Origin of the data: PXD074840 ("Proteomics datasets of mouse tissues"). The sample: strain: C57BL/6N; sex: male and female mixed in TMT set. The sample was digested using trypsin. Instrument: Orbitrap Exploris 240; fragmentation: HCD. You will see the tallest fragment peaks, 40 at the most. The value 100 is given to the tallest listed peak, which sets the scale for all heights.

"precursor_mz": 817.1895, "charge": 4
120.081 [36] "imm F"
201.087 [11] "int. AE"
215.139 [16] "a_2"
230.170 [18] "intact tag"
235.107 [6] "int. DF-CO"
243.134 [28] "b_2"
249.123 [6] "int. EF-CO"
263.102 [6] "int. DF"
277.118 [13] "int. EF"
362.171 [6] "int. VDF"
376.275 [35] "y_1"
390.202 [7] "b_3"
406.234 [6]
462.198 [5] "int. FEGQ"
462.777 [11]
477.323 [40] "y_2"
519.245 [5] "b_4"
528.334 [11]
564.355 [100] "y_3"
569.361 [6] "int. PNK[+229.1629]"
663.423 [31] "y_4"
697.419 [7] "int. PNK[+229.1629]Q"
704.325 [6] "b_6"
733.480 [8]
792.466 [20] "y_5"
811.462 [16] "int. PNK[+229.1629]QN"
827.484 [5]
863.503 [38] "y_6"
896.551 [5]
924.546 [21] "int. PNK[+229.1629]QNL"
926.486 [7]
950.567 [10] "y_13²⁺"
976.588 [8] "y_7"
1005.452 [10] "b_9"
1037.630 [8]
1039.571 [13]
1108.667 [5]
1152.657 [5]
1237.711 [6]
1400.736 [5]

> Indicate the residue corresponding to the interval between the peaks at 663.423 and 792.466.
Observed difference: 129.043. Matching residue: glutamate (E). Residue mass: 129.043.

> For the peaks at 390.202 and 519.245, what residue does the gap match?
For a gap of 129.043, the match is glutamate (E), with residue mass 129.043.

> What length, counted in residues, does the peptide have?
25 amino acid residues.

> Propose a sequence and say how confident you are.
IEFEGQSVDFVDPNK[+229.1629]QNLIAEVSTK[+229.1629], high, 99%

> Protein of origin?
Carbamoyl-phosphate synthase [ammonia], mitochondrial (Cps1, Q8C196), residues 183 to 207.

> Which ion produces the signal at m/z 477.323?
The m/z 477.323 peak is y_2, meaning the last 2 residues (TK), charge 1+.

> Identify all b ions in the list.
b2, b3, b4, b6 and b9.